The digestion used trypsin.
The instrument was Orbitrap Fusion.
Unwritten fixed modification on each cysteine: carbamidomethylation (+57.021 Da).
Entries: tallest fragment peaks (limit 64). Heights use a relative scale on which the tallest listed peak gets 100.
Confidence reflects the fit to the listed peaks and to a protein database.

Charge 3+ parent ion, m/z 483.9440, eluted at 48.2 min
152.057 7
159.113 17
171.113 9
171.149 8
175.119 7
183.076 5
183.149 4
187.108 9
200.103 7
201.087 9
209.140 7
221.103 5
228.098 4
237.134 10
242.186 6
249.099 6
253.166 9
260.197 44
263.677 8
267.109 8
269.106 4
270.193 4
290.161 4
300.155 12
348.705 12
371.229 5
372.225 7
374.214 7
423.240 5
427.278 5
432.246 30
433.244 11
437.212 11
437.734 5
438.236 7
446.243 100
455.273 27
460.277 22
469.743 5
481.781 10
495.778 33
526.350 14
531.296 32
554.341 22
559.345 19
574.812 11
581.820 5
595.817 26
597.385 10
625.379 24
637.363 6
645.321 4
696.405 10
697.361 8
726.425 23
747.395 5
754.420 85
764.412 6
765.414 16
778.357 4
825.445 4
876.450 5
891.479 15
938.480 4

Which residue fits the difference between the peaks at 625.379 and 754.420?
The residue mass of glutamate (E) is 129.043, which matches the gap of 129.041.

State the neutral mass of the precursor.
M = (m/z − 1.00728) × 3 = 1448.810 Da.

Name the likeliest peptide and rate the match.
IRGQVAEHVAELK [secure, 99%]

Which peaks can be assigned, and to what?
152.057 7 unknown
159.113 17 unknown
171.113 9 int. VA
171.149 8 unknown
175.119 7 unknown
183.076 5 int. AE-H2O
183.149 4 unknown
187.108 9 unknown
200.103 7 unknown
201.087 9 int. AE
209.140 7 int. HV-CO
221.103 5 unknown
228.098 4 unknown
237.134 10 int. HV
242.186 6 y2-H2O
249.099 6 int. EH-H2O
253.166 9 b2-NH3
260.197 44 y2
263.677 8 unknown
267.109 8 int. EH
269.106 4 unknown
270.193 4 b2
290.161 4 unknown
300.155 12 int. VAE
348.705 12 y6++
371.229 5 y3-H2O
372.225 7 unknown
374.214 7 unknown
423.240 5 unknown
427.278 5 a4
432.246 30 unknown
433.244 11 unknown
437.212 11 int. VAEH
437.734 5 b8-NH3++
438.236 7 unknown
446.243 100 b8++
455.273 27 b4
460.277 22 y4
469.743 5 unknown
481.781 10 unknown
495.778 33 b9++
526.350 14 a5
531.296 32 b10++
554.341 22 b5
559.345 19 y5
574.812 11 unknown
581.820 5 y11-H2O++
595.817 26 b11++
597.385 10 a6
625.379 24 b6
637.363 6 unknown
645.321 4 unknown
696.405 10 y6
697.361 8 unknown
726.425 23 a7
747.395 5 unknown
754.420 85 b7
764.412 6 unknown
765.414 16 unknown
778.357 4 unknown
825.445 4 y7
876.450 5 unknown
891.479 15 b8
938.480 4 unknown

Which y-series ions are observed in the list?
y2, y4, y5, y6 and y7.

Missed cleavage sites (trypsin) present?
missed=1; after R2.